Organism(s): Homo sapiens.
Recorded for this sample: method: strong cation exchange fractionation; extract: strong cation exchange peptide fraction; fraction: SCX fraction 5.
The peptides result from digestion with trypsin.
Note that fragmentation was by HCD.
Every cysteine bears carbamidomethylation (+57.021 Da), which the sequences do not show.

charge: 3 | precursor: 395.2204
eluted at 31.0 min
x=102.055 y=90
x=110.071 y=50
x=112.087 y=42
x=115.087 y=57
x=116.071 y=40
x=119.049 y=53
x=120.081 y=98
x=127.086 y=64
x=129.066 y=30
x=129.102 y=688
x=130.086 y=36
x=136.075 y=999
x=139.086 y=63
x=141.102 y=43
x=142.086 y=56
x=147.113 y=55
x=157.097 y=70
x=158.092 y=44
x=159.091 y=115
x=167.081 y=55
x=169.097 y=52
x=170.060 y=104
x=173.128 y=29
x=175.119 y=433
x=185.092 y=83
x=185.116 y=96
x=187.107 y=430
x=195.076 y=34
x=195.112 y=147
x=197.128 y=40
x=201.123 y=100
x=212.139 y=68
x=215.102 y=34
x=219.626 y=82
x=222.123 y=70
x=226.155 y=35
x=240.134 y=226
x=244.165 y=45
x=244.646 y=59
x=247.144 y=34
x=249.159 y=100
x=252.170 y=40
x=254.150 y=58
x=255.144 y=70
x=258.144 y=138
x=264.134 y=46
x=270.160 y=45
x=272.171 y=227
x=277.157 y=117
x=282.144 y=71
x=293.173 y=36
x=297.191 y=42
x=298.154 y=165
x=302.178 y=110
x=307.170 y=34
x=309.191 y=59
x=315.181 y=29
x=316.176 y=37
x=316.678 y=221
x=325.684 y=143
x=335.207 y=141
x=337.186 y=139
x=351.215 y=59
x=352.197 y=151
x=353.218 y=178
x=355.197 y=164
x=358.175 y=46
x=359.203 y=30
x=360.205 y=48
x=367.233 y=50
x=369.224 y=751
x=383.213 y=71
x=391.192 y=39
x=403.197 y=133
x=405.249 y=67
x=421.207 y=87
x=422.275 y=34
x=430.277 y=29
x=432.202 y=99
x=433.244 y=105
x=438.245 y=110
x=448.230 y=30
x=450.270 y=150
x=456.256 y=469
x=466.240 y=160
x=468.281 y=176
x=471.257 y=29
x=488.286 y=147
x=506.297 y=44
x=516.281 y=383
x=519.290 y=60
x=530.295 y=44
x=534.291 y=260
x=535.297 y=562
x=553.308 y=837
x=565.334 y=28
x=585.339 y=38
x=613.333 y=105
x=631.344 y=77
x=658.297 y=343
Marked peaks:
| m/z | ion |
|---|---|
| 102.06 | a1 |
| 112.09 | R-NH3 immonium |
| 136.08 | Y immonium |
| 157.10 | int(PS-CO) |
| 158.09 | y1-NH3 |
| 167.08 | int(PS-H2O) |
| 175.12 | y1 |
| 185.09 | int(PS) |
| 185.12 | y3²⁺ |
| 195.11 | int(PP) |
| 219.63 | y4-H2O²⁺ |
| 240.13 | b2-H2O |
| 255.14 | y2-NH3 |
| 258.14 | b2 |
| 264.13 | int(PPS-H2O) |
| 272.17 | y2 |
| 277.16 | y5²⁺ |
| 282.14 | int(PPS) |
| 307.17 | b5-H2O²⁺ |
| 316.18 | b5²⁺ |
| 316.68 | y6-H2O²⁺ |
| 325.68 | y6²⁺ |
| 351.22 | y3-H2O |
| 352.20 | y3-NH3 |
| 353.22 | b3-H2O |
| 358.18 | int(YPP) |
| 369.22 | y3 |
| 405.25 | int(KLY) |
| 438.25 | y4-H2O |
| 448.23 | b8-NH3²⁺ |
| 456.26 | y4 |
| 471.26 | int(LYPP) |
| 506.30 | a4 |
| 516.28 | b4-H2O |
| 519.29 | y9-NH3²⁺ |
| 534.29 | b4 |
| 535.30 | y5-H2O |
| 553.31 | y5 |
| 613.33 | b5-H2O |
| 631.34 | b5 |
Candidates:
1. EKLYPPSPPR 99%
PTMs: none | Formula: C55H86N14O15 | Calculated mass: 1182.6397 Da | Bond coverage: 7 of 9 | Protein: Titin (TTN, Q8WZ42) | Residues: 15006-15015 | Organism: Homo sapiens | Neutral mass: 1182.639 Da | Stretches of unproven order: E1-K2, L3-Y4